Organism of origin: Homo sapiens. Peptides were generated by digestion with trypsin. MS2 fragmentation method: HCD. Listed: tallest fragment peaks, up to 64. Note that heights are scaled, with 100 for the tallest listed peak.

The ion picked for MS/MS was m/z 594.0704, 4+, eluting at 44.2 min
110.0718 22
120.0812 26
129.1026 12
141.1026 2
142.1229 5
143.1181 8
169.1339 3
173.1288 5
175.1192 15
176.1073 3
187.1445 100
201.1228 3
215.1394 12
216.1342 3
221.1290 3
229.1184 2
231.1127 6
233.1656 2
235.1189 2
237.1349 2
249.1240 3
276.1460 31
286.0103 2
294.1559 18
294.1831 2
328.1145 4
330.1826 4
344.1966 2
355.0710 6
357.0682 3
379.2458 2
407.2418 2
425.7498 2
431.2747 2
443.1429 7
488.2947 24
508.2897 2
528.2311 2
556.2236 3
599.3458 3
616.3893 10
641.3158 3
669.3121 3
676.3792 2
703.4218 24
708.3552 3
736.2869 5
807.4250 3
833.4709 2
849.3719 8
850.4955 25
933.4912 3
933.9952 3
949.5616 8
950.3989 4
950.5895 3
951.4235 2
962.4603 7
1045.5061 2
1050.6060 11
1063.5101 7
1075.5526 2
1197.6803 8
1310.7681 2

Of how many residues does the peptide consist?
It has 21 residues.

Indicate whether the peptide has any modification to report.
No modification to report.

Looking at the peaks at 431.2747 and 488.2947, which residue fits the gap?
The gap amounts to 57.0200; the matching residue is glycine (G) at residue mass 57.0215.

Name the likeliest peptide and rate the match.
TLGVHPDDDLLFTVFSKGQKR - 0.99

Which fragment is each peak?
ion	m/z
y1 +R	175.1192
y3 +QK	431.2747
y4 +G	488.2947
y5 +K	616.3893
y6 +S	703.4218
y7 +F	850.4955
y7(2+)	425.7498
y8 +V	949.5616
y9 +T	1050.6060
y10 +F	1197.6803
y10(2+)	599.3458
y11 +L	1310.7681
y16(2+)	933.4912
b2 +TL	215.1394
b5 +GVH	508.2897
b10	1063.5101
y7-NH3	833.4709
b10-H2O	1045.5061
a2	187.1445
internal-TV-CO	173.1288
internal-TV	201.1228
internal-SK	216.1342
internal-FT-CO	221.1290
internal-DL	229.1184
internal-FT-H2O	231.1127
internal-HP	235.1189
internal-VH	237.1349
internal-FT	249.1240
internal-GVH	294.1559
internal-PDD	328.1145
internal-LGVH	407.2418
internal-PDDD	443.1429
internal-PDDDL	556.2236
internal-PDDDLL	669.3121
Imm-H	110.0718
Imm-F	120.0812
y16(2+) iso1	933.9952